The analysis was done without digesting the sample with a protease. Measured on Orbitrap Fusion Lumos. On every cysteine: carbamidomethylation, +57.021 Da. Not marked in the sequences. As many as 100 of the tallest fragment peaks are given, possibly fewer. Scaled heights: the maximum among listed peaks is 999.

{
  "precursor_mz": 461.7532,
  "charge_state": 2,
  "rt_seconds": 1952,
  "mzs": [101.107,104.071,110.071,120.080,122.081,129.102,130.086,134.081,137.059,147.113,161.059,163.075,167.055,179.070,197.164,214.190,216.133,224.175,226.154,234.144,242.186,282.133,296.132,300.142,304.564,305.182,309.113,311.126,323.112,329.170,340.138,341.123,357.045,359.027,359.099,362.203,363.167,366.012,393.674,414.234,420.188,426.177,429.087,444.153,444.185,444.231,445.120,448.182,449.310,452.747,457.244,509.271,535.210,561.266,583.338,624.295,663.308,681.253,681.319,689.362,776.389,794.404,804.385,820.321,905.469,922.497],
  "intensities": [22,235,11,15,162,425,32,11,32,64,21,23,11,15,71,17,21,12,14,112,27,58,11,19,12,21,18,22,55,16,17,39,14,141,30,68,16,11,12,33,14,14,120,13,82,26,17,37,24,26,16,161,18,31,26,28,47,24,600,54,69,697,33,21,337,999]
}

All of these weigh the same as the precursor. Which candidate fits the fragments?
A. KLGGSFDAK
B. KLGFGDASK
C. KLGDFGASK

C.

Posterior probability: 99%
Peak annotations:
- 101.107: a1
- 120.080: immonium F
- 129.102: y1-H2O
- 130.086: y1-NH3
- 147.113: y1
- 214.190: a2
- 216.133: y2-H2O
- 224.175: b2-H2O
- 234.144: y2
- 242.186: b2
- 305.182: y3
- 362.203: y4
- 363.167: int. FGAS
- 414.234: b4
- 452.747: precursor-H2O^2
- 509.271: y5
- 624.295: y6
- 663.308: y7-H2O
- 681.319: y7
- 689.362: b7
- 776.389: b8
- 794.404: y8
- 922.497: precursor